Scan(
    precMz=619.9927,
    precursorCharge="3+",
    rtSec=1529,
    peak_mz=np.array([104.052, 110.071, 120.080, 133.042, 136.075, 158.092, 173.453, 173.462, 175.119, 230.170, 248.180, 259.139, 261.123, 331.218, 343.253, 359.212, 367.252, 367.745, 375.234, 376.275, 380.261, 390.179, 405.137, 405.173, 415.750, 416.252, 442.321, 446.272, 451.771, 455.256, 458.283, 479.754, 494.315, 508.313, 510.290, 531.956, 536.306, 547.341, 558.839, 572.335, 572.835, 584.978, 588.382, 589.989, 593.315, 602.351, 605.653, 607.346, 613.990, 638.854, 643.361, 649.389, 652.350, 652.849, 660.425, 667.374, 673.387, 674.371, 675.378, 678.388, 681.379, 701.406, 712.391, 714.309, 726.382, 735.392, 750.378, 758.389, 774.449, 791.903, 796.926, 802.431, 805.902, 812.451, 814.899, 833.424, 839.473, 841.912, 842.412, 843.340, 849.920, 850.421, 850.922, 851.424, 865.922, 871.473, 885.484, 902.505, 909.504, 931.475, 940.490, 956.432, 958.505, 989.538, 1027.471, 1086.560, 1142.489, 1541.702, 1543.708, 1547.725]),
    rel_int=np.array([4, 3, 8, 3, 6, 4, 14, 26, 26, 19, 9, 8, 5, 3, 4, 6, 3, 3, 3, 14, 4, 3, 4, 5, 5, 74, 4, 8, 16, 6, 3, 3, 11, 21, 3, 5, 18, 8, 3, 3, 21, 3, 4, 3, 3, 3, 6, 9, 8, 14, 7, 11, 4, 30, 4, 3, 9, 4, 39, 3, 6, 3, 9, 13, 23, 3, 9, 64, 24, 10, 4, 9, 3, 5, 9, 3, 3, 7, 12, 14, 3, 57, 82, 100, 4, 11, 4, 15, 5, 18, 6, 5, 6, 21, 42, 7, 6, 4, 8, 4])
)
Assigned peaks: 175.119 (y1 +R), 714.309 (y5), 956.432 (y7 +IE), 1027.471 (y8 +A), 1142.489 (y9 +D), 750.378 (y10²⁺ +K(tmt)), 359.212 (b1 +(tmt)-E), 416.252 (b3²⁺ +K(tmt)D), 451.771 (b4²⁺ +A), 508.313 (b5²⁺ +I), 572.835 (b6²⁺ +E), 652.849 (b7²⁺ +C(cam)), 726.382 (b8²⁺ +F), 791.903 (b9²⁺ +M), 158.092 (y1-NH3), 259.139 (y2-NH3), 390.179 (y3-NH3), 833.424 (b10-H2O²⁺), 331.218 (a1), 613.990 (precursor-H2O³⁺), 104.052 (imm. M), 120.080 (imm. F), 133.042 (imm. C(cam)), 230.170 (cleaved tag)
Candidates:
1) (tmt)-EK(tmt)DAIEC(cam)FMTR	99%
Mods: a TMT 6/10/11-plex tag on the N-terminus, a TMT 6/10/11-plex tag on K2 and carbamidomethylation on C7
Molecular formula: C74[13C]8H134N18[15N]2O24S2
Calculated mass: 1856.9530 Da
Precursor error: +1.7 ppm
Share of listed intensity explained: 30%
Protein match: Alpha/beta hydrolase domain-containing protein 17B (ABHD17B, Q5VST6)
Protein positions: 62-72
Species: Homo sapiens
Measured neutral mass: 1856.956 Da

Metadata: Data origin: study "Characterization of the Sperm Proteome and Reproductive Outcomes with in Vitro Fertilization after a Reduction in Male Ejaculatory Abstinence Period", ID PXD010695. The sample derives from Homo sapiens. Sample details: material: sperm from semen; clinical group: normal. Peptides were generated by digestion with trypsin. Note that the data were acquired on Orbitrap Fusion with HCD fragmentation.